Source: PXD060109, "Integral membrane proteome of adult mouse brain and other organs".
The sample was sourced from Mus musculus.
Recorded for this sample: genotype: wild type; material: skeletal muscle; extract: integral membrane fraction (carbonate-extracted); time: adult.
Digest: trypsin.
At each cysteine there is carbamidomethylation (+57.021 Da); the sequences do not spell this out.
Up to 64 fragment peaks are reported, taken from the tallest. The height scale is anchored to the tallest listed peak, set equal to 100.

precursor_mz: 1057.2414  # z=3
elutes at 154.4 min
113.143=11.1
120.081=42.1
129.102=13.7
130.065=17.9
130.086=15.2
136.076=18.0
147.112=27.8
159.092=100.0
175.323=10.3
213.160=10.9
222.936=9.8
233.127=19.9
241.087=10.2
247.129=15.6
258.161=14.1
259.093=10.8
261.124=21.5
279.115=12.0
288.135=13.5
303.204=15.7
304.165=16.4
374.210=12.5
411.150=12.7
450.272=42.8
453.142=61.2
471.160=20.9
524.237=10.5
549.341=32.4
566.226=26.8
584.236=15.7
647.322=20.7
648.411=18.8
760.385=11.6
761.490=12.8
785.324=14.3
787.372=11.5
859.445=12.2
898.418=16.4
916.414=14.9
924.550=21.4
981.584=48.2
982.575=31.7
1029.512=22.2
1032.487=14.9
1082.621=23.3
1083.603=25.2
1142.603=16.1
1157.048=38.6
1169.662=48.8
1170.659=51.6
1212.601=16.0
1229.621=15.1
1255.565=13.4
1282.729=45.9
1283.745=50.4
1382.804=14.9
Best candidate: EESTLQDLLLSPYLWVLSTGYLVVFGVK
Reliability: almost certain, 99%
Lower-ranked matches: none close
Molecular formula: C151H233N31O43; Calculated monoisotopic mass: 3168.6999 Da; Error: +0.8 ppm; Cleavages seen: 16 of 27; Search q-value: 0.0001
Interpreted peaks:
| m/z | ion |
|---|---|
| 147.112 | y1 |
| 303.204 | y3 |
| 450.272 | y4 |
| 549.341 | y5 |
| 648.411 | y6 |
| 761.490 | y7 |
| 924.550 | y8 |
| 981.584 | y9 |
| 1082.621 | y10 |
| 1169.662 | y11 |
| 1282.729 | y12 |
| 259.093 | b2 |
| 916.414 | b8 |
| 1029.512 | b9 |
| 1142.603 | b10 |
| 1229.621 | b11 |
| 129.102 | y1-H2O |
| 130.086 | y1-NH3 |
| 241.087 | b2-H2O |
| 785.324 | b7-H2O |
| 898.418 | b8-H2O |
| 1212.601 | b11-NH3 |
| 213.160 | VL internal |
| 233.127 | PY-CO internal |
| 261.124 | PY internal |
| 304.165 | VFG internal |
| 374.210 | PYL internal |
| 120.081 | imm(F) |
| 136.076 | imm(Y) |
| 159.092 | imm(W) |
| 1170.659 | y11 13C |